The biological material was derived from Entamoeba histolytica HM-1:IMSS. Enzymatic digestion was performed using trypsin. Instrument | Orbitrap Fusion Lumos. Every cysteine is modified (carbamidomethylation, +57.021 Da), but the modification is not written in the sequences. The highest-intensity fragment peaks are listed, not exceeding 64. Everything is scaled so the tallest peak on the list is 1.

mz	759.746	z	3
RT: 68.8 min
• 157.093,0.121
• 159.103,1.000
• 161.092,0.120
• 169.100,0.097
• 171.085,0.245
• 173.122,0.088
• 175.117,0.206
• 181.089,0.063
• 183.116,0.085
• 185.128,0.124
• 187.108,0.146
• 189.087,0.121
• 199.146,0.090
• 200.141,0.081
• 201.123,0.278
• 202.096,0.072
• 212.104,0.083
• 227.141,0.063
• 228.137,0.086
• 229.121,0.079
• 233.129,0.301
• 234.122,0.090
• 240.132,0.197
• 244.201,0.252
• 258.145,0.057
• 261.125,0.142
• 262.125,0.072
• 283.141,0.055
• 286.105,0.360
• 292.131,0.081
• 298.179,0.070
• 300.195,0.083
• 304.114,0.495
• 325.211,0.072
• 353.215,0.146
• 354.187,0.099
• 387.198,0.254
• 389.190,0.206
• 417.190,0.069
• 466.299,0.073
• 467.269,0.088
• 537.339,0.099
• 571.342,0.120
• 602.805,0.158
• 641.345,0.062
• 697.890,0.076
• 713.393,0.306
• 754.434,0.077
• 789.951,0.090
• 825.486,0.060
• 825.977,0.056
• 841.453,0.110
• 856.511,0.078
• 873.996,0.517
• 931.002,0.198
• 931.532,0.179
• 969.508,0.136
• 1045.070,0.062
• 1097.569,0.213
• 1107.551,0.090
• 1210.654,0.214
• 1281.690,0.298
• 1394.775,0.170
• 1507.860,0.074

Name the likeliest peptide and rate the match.
* STDINPAALLALQQQPTKPDR | 99%

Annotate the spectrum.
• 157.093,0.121 [unassigned]
• 159.103,1.000 [unassigned]
• 161.092,0.120 [a2]
• 169.100,0.097 [unassigned]
• 171.085,0.245 [unassigned]
• 173.122,0.088 [unassigned]
• 175.117,0.206 [y1]
• 181.089,0.063 [unassigned]
• 183.116,0.085 [unassigned]
• 185.128,0.124 [int AL]
• 187.108,0.146 [unassigned]
• 189.087,0.121 [b2]
• 199.146,0.090 [unassigned]
• 200.141,0.081 [unassigned]
• 201.123,0.278 [unassigned]
• 202.096,0.072 [unassigned]
• 212.104,0.083 [int NP]
• 227.141,0.063 [unassigned]
• 228.137,0.086 [unassigned]
• 229.121,0.079 [unassigned]
• 233.129,0.301 [unassigned]
• 234.122,0.090 [unassigned]
• 240.132,0.197 [int PAA]
• 244.201,0.252 [unassigned]
• 258.145,0.057 [unassigned]
• 261.125,0.142 [unassigned]
• 262.125,0.072 [unassigned]
• 283.141,0.055 [int NPA]
• 286.105,0.360 [b3-H2O]
• 292.131,0.081 [unassigned]
• 298.179,0.070 [unassigned]
• 300.195,0.083 [unassigned]
• 304.114,0.495 [b3]
• 325.211,0.072 [unassigned]
• 353.215,0.146 [int PAAL]
• 354.187,0.099 [unassigned]
• 387.198,0.254 [y3]
• 389.190,0.206 [unassigned]
• 417.190,0.069 [unassigned]
• 466.299,0.073 [int PAALL]
• 467.269,0.088 [unassigned]
• 537.339,0.099 [int PAALLA]
• 571.342,0.120 [unassigned]
• 602.805,0.158 [unassigned]
• 641.345,0.062 [y11++]
• 697.890,0.076 [y12++]
• 713.393,0.306 [y6]
• 754.434,0.077 [y13++]
• 789.951,0.090 [y14++]
• 825.486,0.060 [unassigned]
• 825.977,0.056 [unassigned]
• 841.453,0.110 [y7]
• 856.511,0.078 [unassigned]
• 873.996,0.517 [y16++]
• 931.002,0.198 [unassigned]
• 931.532,0.179 [unassigned]
• 969.508,0.136 [y8]
• 1045.070,0.062 [y19++]
• 1097.569,0.213 [y9]
• 1107.551,0.090 [unassigned]
• 1210.654,0.214 [y10]
• 1281.690,0.298 [y11]
• 1394.775,0.170 [y12]
• 1507.860,0.074 [y13]

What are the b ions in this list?
b2 and b3.

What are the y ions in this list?
y1, y3, y6, y7, y8, y9, y10, y11, y12, y13, y14, y16 and y19.

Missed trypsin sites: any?
None present.

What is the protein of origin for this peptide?
Ankyrin repeat protein, putative (EHI_155190, C4LW73), residues 674 to 694.